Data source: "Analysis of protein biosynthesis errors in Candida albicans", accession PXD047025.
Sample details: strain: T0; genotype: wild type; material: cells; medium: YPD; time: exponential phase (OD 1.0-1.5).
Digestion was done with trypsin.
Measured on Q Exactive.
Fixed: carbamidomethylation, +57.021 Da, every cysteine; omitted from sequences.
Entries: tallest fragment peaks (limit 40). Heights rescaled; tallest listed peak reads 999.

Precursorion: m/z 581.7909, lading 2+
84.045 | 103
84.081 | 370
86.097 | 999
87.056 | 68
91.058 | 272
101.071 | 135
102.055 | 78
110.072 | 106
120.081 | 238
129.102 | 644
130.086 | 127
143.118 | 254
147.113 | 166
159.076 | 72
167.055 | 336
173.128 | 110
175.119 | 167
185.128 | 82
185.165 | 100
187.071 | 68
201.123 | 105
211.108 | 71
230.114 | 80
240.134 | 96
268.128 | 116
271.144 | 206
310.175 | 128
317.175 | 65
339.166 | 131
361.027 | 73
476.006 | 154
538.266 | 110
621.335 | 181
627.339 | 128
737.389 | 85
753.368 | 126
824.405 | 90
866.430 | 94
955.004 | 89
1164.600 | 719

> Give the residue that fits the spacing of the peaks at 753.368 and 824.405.
The peaks are 71.037 apart, matching alanine (A) with residue mass 71.037.

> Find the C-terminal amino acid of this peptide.
K, lysine.

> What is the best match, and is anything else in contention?
(pyro)-QVGAANTLDYK, probability 0.99

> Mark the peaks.
y1 147.113
y2 310.175
y6 753.368
y7 824.405
b2 211.108
b3 268.128
b4 339.166
y1-H2O 129.102
y1-NH3 130.086
a1 84.045
a3 240.134
imm(K-NH3) 84.081
imm(L/I) 86.097
imm(N) 87.056
imm(Q) 101.071

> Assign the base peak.
The peak at m/z 86.097 comes from imm(L/I), that is, the immonium ion of leucine or isoleucine.